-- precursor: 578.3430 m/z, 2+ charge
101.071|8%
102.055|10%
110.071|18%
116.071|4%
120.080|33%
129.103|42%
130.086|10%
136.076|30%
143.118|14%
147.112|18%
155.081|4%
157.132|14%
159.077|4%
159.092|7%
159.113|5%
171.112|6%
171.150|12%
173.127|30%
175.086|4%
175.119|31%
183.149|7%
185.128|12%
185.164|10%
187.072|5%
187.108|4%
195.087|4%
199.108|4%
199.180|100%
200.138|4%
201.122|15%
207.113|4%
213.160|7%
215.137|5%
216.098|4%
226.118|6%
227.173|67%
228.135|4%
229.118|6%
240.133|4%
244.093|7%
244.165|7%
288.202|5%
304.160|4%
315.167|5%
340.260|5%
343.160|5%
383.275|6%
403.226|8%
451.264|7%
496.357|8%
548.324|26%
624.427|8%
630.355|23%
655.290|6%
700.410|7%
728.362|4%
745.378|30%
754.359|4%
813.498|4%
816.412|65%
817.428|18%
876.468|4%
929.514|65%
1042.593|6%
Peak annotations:
175.119 → y1 +R
304.160 → y2 +E
403.226 → y3 +V
630.355 → y5 +NL
745.378 → y6 +D
816.412 → y7 +A
929.514 → y8 +I
1042.593 → y9 +L
227.173 → b2 +LL
340.260 → b3 +I
728.362 → y6-NH3
199.180 → a2
157.132 → int IA-CO
159.077 → int AD-CO
185.128 → int IA
185.164 → int LV-CO
187.072 → int AD
200.138 → int NL-CO
201.122 → int VE-CO
213.160 → int LV
228.135 → int NL
229.118 → int VE
343.160 → int DNL
102.055 → immonium E
Ranking:
  LLIADNLVER [99%]
Calculated monoisotopic mass: 1154.6659 Da
Explained intensity: 55%
Bonds covered: 8 of 9
Order taken from the database: N6-L7

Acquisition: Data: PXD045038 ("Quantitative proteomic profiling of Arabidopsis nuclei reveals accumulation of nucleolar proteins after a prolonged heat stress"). Sample origin: Arabidopsis thaliana. Recorded for this sample: strain: Col-0; material: seedling nuclei; time: 15-day-old seedlings; medium: MS medium with 1% sucrose; extract: nuclear protein extract. The digest was prepared with trypsin. The instrument used was Q Exactive Plus.